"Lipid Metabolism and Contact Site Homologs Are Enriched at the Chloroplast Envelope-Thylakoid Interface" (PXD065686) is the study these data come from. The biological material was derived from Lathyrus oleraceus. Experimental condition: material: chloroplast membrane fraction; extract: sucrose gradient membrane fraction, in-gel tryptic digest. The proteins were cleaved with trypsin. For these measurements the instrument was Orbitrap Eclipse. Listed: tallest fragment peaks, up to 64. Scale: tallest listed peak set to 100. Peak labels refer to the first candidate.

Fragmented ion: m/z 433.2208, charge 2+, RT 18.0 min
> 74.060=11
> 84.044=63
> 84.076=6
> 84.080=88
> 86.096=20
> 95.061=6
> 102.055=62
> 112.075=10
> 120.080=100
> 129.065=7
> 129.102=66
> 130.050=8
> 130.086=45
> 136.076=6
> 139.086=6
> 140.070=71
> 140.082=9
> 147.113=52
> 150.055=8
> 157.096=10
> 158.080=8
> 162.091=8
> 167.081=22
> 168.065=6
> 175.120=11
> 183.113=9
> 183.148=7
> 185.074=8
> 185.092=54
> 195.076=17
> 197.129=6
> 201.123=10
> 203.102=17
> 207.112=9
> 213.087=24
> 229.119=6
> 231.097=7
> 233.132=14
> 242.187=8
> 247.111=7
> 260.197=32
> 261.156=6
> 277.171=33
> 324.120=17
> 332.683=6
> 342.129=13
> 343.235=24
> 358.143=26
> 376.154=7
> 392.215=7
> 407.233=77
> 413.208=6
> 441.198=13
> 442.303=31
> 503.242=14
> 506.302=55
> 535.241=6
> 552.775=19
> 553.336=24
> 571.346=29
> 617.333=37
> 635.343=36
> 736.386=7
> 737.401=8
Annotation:
ion	m/z
y1	147.113
y2	260.197
y3	407.233
y4	506.302
y5	635.343
y6	736.386
b2	231.097
y1-H2O	129.102
y1-NH3	130.086
y2-H2O	242.187
y3-CH4SO	343.235
y4-CH4SO	442.303
y5-CH4SO	571.346
y5-H2O	617.333
b2-H2O	213.087
b3-H2O	342.129
b4-H2O	441.198
a1	102.055
a2	203.102
int. EVM(ox)-H2O	358.143
int. EVM(ox)	376.154
imm. T	74.060
imm. E-H2O	84.044
imm. K-NH3	84.080
imm. L/I	86.096
Possible peptides:
* ETEVM(ox)LK: almost certain
Modifications: oxidation on M5
Cleavages seen: 6 of 6
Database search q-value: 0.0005
Protein match: Uncharacterized protein (KIW84_057006, A0A9D5AHJ7)
Residues: 211-217
Organism: Pisum sativum